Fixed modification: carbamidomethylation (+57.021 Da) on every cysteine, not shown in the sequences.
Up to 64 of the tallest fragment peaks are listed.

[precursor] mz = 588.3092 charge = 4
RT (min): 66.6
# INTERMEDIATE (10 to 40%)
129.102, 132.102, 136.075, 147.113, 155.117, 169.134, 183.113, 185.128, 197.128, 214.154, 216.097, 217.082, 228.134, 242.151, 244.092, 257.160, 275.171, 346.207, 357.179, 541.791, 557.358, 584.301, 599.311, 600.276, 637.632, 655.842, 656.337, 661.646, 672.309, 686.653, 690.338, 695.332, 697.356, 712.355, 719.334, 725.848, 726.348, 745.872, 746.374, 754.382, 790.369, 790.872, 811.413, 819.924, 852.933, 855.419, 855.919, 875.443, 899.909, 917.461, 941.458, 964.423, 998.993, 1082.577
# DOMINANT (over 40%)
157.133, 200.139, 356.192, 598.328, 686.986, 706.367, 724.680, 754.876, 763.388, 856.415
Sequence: NLQIDQINTDLNLERSHAQK (confident)
Modified residues: none | Chemical formula: C98H164N32O35 | Calculated mass: 2349.2037 Da | Precursor mass error: +1.7 ppm | Matched intensity: 43% | From protein: Myosin-9 (MYH9, P35579) | Species: Homo sapiens | Precursor neutral mass: 2349.208 Da | Specificity: one end was not made by the enzyme | Order not fixed by the main ion series: N1-L2, N12-H17
Annotated peaks: 129.102 y1-H2O | 147.113 y1 | 200.139 a2 | 228.134 b2 | 257.160 y2-H2O | 275.171 y2 | 346.207 y3 | 356.192 b3 | 357.179 internal-QID | 541.791 y9++ | 584.301 b5 | 598.328 y10++ | 655.842 y11++ | 695.332 b6-NH3 | 697.356 y12-H2O++ | 706.367 y12++ | 712.355 b6 | 754.382 y13-H2O++ | 754.876 y13-NH3++ | 763.388 y13++ | 811.413 y14-NH3++ | 819.924 y14++ | 875.443 y15-NH3++ | 941.458 y16++ | 1082.577 y9

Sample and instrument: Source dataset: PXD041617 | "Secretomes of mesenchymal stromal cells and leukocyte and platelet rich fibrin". Organism(s): Homo sapiens. Experimental condition: material: L-PRF conditioned medium; extract: conditioned medium, 3 kDa ultrafiltration. The digesting enzyme was trypsin. Instrument: LTQ Orbitrap Elite (fragmentation by HCD).